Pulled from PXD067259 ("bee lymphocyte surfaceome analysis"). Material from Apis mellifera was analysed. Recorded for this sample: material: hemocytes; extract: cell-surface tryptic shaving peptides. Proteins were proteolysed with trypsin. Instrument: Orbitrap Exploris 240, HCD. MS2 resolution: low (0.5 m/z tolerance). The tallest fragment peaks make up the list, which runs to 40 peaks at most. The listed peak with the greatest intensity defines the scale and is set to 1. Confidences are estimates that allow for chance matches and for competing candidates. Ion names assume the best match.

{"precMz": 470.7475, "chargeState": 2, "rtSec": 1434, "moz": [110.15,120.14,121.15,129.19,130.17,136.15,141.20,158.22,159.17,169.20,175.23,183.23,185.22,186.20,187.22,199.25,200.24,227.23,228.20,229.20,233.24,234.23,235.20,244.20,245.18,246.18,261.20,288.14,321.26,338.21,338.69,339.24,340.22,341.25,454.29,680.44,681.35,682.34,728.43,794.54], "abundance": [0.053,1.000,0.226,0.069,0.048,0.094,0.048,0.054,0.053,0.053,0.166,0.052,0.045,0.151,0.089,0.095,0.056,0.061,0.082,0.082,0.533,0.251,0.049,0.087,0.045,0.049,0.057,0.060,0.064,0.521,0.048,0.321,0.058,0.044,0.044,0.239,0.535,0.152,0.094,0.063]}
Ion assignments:
136.15 imm. Y
158.22 y1-NH3+
175.23 y1+
233.24 a2+
244.20 b2-NH3+
261.20 b2+
321.26 y2-NH3+
338.21 y2+
680.44 y6+
Interpretation: FIGGLDYR
Probability correct: 40%
Precursor neutral mass: 939.480 Da